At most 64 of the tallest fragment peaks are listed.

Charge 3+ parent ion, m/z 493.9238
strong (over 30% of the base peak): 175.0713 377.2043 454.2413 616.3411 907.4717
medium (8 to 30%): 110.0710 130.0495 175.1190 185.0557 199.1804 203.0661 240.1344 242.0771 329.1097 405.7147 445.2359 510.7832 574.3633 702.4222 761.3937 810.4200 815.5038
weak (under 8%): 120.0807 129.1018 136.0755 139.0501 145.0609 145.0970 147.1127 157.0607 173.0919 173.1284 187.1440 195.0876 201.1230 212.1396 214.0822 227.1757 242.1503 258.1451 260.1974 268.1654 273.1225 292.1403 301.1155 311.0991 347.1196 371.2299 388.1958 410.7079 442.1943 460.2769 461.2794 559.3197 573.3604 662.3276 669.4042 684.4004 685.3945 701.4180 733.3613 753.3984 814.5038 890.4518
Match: DSGSLIPGHGGVLDR [99%]
Modifications: none
Calculated monoisotopic mass: 1478.7478 Da
Precursor mass error: +1.2 ppm
Backbone bonds with an ion: 9 of 14
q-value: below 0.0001
From protein: phosphatidate cytidylyltransferase (KIW84_054312, A0A9D4WU11)
Location: 343-357
Measured neutral mass: 1478.750 Da
Order taken from the database: D1-S2, G3-S4, G11-D14
Identified fragments: imm(H) at 110.0710 | internal SG at 145.0609 | internal SL-CO at 173.1284 | a2 at 175.0713 | y1 at 175.1190 | b2-H2O at 185.0557 | internal GH at 195.0876 | internal LI-CO at 199.1804 | internal SL at 201.1230 | b2 at 203.0661 | internal LI at 227.1757 | internal GSL-H2O at 240.1344 | b3-H2O at 242.0771 | internal GSL at 258.1451 | internal IPG at 268.1654 | y2-NH3 at 273.1225 | internal PGH at 292.1403 | b4-H2O at 329.1097 | b4 at 347.1196 | internal GSLI at 371.2299 | y7++ at 377.2043 | y8++ at 405.7147 | b5-H2O at 442.1943 | y9-H2O++ at 445.2359 | y9++ at 454.2413 | y10++ at 510.7832 | y5 at 559.3197 | y6 at 616.3411 | y7 at 753.3984 | y8 at 810.4200 | y9-NH3 at 890.4518 | y9 at 907.4717
Probably co-isolated: ATLQLAEIK (2+, m/z 493.80): y1 at 147.1127 | b2 at 173.0919 | y2 at 260.1974 | y4 at 460.2769 | y5 at 573.3604 | y6 at 701.4180 | y7 at 814.5038

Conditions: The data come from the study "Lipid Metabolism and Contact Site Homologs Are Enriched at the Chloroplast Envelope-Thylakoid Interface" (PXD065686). Taxon: Lathyrus oleraceus. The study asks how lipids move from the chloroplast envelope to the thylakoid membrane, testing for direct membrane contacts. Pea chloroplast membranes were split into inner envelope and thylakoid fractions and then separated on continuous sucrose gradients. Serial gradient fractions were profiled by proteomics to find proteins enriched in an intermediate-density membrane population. Experimental condition: material: chloroplast membrane fraction; extract: sucrose gradient membrane fraction, in-gel tryptic digest. The proteins were cleaved with trypsin. What were the spectra measured on? Orbitrap Eclipse.